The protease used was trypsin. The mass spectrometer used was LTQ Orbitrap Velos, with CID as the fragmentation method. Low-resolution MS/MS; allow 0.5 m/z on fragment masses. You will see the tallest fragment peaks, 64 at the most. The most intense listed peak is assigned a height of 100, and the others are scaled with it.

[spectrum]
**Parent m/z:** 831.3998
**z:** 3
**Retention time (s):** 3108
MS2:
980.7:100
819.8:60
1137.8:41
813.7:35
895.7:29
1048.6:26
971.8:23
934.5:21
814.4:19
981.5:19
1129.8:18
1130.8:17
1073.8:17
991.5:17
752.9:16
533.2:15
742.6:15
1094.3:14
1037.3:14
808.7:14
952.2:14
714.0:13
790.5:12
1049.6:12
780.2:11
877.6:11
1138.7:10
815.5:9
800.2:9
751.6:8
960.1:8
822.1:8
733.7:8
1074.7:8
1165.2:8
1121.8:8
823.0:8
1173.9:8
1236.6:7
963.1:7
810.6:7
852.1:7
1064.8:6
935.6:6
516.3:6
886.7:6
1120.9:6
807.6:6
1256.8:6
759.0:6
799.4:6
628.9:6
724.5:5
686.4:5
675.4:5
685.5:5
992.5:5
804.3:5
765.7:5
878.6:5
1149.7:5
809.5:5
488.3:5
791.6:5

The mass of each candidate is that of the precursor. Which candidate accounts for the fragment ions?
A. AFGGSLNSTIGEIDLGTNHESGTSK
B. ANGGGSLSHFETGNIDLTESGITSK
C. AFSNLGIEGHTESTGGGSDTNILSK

C: AFSNLGIEGHTESTGGGSDTNILSK.

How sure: 99%
Peaks accounted for: 516.3 -> b5-17; 533.2 -> b5; 628.9 -> b12^2+; 675.4 -> y6; 685.5 -> b7-18; 686.4 -> b7-17; 714.0 -> b14-18^2+; 742.6 -> b15-18^2+; 751.6 -> b15^2+; 780.2 -> b16^2+; 790.5 -> y7; 791.6 -> y7 isotope; 799.4 -> b17-18^2+; 808.7 -> b17^2+; 814.4 -> b8-18; 815.5 -> b8-18 isotope; 822.1 -> y17-18^2+; 852.1 -> b18^2+; 877.6 -> y8; 878.6 -> y8 isotope; 895.7 -> y18^2+; 934.5 -> y9; 935.6 -> y9 isotope; 952.2 -> y19^2+; 960.1 -> b20^2+; 980.7 -> y20^2+; 991.5 -> y10; 992.5 -> y10 isotope; 1037.3 -> y21^2+; 1048.6 -> y11; 1049.6 -> y11 isotope; 1073.8 -> b22^2+; 1094.3 -> y22^2+; 1137.8 -> y23^2+; 1149.7 -> y12; 1236.6 -> y13